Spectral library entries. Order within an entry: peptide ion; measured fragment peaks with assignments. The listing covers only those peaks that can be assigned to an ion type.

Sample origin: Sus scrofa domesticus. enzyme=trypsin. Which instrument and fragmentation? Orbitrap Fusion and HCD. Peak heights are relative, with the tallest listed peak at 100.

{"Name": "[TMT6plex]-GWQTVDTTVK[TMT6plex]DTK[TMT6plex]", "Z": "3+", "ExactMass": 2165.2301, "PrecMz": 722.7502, "x": [159.091, 230.170, 287.191, 376.276, 445.276, 473.270, 475.307, 477.323, 524.842, 575.368, 592.349, 601.329, 625.889, 683.401, 702.379, 716.746, 774.452, 783.459, 801.447, 838.484, 845.462, 847.490, 916.471, 949.607, 1118.561], "RelativeIntensity": [7, 100, 19, 35, 9, 13, 6, 41, 5, 4, 12, 16, 30, 11, 11, 6, 6, 9, 7, 4, 18, 8, 35, 8, 4], "label": ["imm(W)", "cleaved tag", "b1", "y1", "a2", "b2", "y4++", "y2", "y5++", "y6++", "y3", "b3", "y7++", "y8++", "b4", "precursor-H2O+++", "y10-H2O++", "y10++", "b5", "y11-H2O++", "b11++", "y11++", "b6", "y4", "b8"]}
Confidence: 99%

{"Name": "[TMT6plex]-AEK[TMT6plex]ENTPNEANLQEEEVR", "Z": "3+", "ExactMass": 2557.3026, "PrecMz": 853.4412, "x": [158.092, 175.118, 230.170, 241.082, 257.160, 259.091, 273.211, 274.187, 301.207, 341.145, 403.229, 430.249, 458.778, 500.236, 515.800, 532.272, 557.317, 566.323, 661.314, 671.870, 727.391, 736.392, 771.905, 789.373, 828.931, 847.436, 847.767, 876.470, 885.473, 902.459, 949.512, 999.469, 1005.505, 1016.497, 1030.593, 1065.041, 1087.534, 1103.643, 1120.560, 1121.040, 1131.642, 1143.066, 1216.582, 1427.677], "RelativeIntensity": [9, 59, 69, 7, 12, 6, 7, 57, 11, 12, 23, 14, 41, 7, 68, 17, 21, 93, 17, 44, 11, 70, 35, 28, 100, 26, 87, 9, 17, 25, 21, 10, 10, 37, 12, 16, 27, 13, 9, 9, 13, 9, 12, 29], "label": ["y1-NH3", "y1", "cleaved tag", "internal EE-H2O", "y2-NH3", "internal EE", "a1", "y2", "b1", "internal PNE", "y3", "b2", "b4++", "y8-NH3++", "b5++", "y4", "b6-H2O++", "b6++", "y5", "b8++", "b9-H2O++", "b9++", "b10++", "y6", "b11++", "precursor-H2O+++", "precursor-NH3+++", "b12-H2O++", "b12++", "y7", "b13++", "y8-NH3", "b14-NH3++", "y8", "b5", "y16++", "y9", "a6", "y17-H2O++", "y17-NH3++", "b6", "b16++", "y10", "y12"]}
Confidence: 99%

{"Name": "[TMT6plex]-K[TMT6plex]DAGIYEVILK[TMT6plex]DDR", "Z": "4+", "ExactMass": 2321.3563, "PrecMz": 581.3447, "x": [136.076, 158.092, 175.119, 230.170, 290.146, 351.731, 415.760, 438.264, 472.302, 544.333, 553.834, 618.354, 667.890, 716.751, 812.505], "RelativeIntensity": [21, 11, 49, 100, 48, 37, 12, 7, 19, 8, 17, 48, 15, 7, 7], "label": ["imm(Y)", "y1-NH3", "y1", "cleaved tag", "y2", "b2++", "b4++", "y5++", "b5++", "y7++", "b6++", "b7++", "b8++", "b13+++", "b4-H2O"]}
Confidence: 99%